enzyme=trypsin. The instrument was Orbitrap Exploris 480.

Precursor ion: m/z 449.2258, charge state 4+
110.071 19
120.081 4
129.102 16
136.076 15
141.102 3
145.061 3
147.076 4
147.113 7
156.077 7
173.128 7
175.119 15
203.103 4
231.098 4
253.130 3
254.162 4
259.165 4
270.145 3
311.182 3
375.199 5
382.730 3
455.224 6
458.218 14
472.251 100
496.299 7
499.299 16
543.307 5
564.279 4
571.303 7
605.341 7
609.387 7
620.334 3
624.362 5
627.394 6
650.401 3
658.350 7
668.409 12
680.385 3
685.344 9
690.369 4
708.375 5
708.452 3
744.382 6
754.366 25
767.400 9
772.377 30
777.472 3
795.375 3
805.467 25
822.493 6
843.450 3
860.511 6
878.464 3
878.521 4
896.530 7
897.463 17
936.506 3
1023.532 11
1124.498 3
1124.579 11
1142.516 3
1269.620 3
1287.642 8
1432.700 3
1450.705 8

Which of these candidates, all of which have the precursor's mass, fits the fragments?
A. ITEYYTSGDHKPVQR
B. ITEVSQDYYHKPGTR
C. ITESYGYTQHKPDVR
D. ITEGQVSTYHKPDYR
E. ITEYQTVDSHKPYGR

A = ITEYYTSGDHKPVQR. The b and y ion matches total 9 for A, 3 for B, 3 for C, 2 for D and 3 for E.

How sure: 99%
Peaks accounted for:
  110.07 imm H
  499.30 y4
  175.12 y1
  136.08 imm Y
  1124.58 y10
  1023.53 y9
  1287.64 y11
  1450.71 y12
  627.39 y5
  382.73 y6²⁺
  936.51 y8
  1432.70 y12-H2O
Probably mixed in: RPGM(ox)INSVPAER, 3+, precursor 448.23. Ions: b2 254.16, b3 311.18, y3 375.20, b4 458.22, y4 472.25, b5 571.30, y6 658.35, b6 685.34, b7 772.38